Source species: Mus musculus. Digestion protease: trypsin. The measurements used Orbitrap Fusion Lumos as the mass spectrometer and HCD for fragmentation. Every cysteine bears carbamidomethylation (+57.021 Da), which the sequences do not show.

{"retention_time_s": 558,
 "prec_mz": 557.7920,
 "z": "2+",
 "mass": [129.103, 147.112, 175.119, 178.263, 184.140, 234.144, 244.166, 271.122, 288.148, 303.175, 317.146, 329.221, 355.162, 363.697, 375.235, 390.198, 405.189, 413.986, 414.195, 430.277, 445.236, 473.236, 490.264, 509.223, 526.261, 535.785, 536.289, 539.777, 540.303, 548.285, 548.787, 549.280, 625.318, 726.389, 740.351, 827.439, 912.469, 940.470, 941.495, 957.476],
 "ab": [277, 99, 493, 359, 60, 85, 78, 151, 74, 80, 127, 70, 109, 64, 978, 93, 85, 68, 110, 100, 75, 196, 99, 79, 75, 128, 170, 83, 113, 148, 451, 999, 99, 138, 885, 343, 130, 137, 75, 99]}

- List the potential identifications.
  MRTHVDSLR
Probability: 0.99

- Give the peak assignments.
  549.28 -> parent-NH3^2; 375.24 -> y3; 740.35 -> b6; 175.12 -> y1; 548.79 -> parent-H2O^2; 827.44 -> y7; 473.24 -> y4-NH3; 271.12 -> b2-NH3; 726.39 -> y6; 940.47 -> b8; 912.47 -> a8; 414.20 -> b7^2; 625.32 -> b5; 490.26 -> y4; 405.19 -> b7-H2O^2; 509.22 -> b4-NH3; 526.26 -> b4; 288.15 -> b2; 363.70 -> y6^2